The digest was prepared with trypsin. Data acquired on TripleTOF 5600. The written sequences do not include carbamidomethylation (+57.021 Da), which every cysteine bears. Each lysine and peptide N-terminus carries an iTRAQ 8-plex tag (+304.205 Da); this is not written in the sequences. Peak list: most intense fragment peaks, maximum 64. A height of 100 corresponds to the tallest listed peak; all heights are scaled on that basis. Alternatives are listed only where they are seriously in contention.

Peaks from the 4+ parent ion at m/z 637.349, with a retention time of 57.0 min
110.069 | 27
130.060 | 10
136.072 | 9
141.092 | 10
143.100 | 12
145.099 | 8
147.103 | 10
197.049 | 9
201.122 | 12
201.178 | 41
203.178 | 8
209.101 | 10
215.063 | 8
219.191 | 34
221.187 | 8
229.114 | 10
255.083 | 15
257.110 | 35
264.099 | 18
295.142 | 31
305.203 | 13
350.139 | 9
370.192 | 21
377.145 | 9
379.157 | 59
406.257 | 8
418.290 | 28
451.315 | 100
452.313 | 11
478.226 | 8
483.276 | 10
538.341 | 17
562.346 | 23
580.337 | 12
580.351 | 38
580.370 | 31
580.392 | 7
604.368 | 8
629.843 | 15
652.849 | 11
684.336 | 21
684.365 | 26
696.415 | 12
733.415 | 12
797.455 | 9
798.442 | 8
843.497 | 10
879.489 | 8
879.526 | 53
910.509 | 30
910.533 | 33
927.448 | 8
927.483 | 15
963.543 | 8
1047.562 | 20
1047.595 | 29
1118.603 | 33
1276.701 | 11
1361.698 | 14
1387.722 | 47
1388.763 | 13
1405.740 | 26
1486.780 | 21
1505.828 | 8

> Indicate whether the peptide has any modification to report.
No, none to report.

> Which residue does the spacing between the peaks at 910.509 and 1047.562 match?
The interval measures 137.053 and matches histidine (H), residue mass 137.059.

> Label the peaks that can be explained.
110.069 Imm-H; 136.072 Imm-Y; 406.257 b1; 451.315 y1; 562.346 y2-H2O; 580.370 y2; 652.849 b8 2+; 684.336 b3; 910.509 b5; 927.483 b13 2+; 1047.562 b6; 1118.603 b7; 1387.722 b9-H2O; 1405.740 b9; 1486.780 b10-H2O

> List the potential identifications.
TYDLLHAWTVFSDLEK
Conf.: 99%

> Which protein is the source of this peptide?
Methyltransferase (Ahy_A09g043400, A0A445BI49), residues 528 to 543; it is shared, with other genes numbering 1.

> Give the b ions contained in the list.
b1, b3, b5, b6, b7, b8, b9 and b13.

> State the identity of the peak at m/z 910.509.
Peak m/z 910.509 -> b5: the first 5 residues (TYDLL), charge 1+.

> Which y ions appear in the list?
y1 and y2.